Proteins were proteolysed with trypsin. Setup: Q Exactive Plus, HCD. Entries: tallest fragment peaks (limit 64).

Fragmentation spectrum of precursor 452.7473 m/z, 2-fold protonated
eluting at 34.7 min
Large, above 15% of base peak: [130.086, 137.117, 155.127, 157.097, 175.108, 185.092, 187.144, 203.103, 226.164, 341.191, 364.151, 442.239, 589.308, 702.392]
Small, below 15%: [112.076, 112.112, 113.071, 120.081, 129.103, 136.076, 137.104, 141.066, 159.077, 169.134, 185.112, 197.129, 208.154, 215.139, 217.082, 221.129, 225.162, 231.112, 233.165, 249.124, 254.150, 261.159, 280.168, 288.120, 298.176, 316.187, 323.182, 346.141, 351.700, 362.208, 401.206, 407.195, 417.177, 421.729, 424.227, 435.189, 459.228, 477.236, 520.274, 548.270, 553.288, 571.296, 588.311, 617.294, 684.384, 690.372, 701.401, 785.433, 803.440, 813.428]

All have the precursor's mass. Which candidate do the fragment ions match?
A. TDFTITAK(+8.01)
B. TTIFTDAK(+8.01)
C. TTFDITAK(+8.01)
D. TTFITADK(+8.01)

B, i.e. TTIFTDAK(+8.01).

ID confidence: 99%
Peak labels: imm. F = 120.081, y1-H2O = 137.117, y1 = 155.127, a2 = 175.108, b2-H2O = 185.092, int. TI-CO = 187.144, int. TI-H2O = 197.129, b2 = 203.103, y2-H2O = 208.154, int. TI = 215.139, int. TD = 217.082, int. FT-CO = 221.129, y2 = 226.164, int. FT-H2O = 231.112, int. IF-CO = 233.165, int. FT = 249.124, int. IF = 261.159, int. TDA = 288.120, b3-H2O = 298.176, b3 = 316.187, y3-H2O = 323.182, y3 = 341.191, int. FTD-H2O = 346.141, y6 2+ = 351.700, int. TIF = 362.208, int. FTD = 364.151, y4-H2O = 424.227, int. FTDA = 435.189, y4 = 442.239, int. IFTD = 477.236, y5-H2O = 571.296, y5 = 589.308, y6-H2O = 684.384, y6 = 702.392, y7-H2O = 785.433, y7 = 803.440